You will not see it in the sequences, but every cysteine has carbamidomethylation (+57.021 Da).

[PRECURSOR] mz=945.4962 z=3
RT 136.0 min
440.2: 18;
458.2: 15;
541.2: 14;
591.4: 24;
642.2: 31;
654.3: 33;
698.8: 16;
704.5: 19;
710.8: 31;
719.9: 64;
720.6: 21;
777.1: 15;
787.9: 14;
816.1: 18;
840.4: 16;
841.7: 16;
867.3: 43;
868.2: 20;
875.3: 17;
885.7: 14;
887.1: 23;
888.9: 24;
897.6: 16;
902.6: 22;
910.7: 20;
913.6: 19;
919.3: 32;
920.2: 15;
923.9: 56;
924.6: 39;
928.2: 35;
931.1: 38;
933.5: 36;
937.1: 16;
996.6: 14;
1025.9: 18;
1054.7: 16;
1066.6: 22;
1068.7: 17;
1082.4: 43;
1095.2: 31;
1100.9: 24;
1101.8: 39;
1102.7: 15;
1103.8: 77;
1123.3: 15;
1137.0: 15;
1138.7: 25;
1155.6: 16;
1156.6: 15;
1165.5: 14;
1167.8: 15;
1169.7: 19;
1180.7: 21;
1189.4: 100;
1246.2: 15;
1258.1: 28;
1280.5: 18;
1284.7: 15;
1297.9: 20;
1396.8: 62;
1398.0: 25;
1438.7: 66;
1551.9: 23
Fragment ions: {"591.4": "y5+", "704.5": "y6+ +L", "867.3": "y7+ +Y", "996.6": "y8+ +E", "1438.7": "y12+", "719.9": "y12++", "1551.9": "y13+ +L", "840.4": "y14++ +K", "1025.9": "y17++ +NQQ", "1082.4": "y18++ +L", "1189.4": "y20++ +TI", "458.2": "b4+", "1155.6": "b10+", "642.2": "b11++ +K", "1396.8": "b12+ +L", "698.8": "b12++", "440.2": "b4-H2O+", "541.2": "b5-H2O+", "654.3": "b6-H2O+", "1138.7": "y19++ or b10-NH3+", "868.2": "y7+ iso1", "1156.6": "b10+ iso1", "1398.0": "b12+ iso1"}
Plausible peptides: {"(+43.01)-ETAITILNQQKLPDETEYLELTTK": "30%"}

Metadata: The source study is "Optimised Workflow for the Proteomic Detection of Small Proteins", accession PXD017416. Organism(s): Bacillus subtilis subsp. subtilis str. 168. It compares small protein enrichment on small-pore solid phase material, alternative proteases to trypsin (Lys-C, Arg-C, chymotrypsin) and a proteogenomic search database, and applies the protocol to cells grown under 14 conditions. Sample conditions: strain: 168 trp+; material: cells; extract: Lys-C digest; method: LTQ Orbitrap Elite, CID. The protease used was trypsin. The peptide ions were fragmented by CID. Fragment m/z values are accurate only to about 0.5.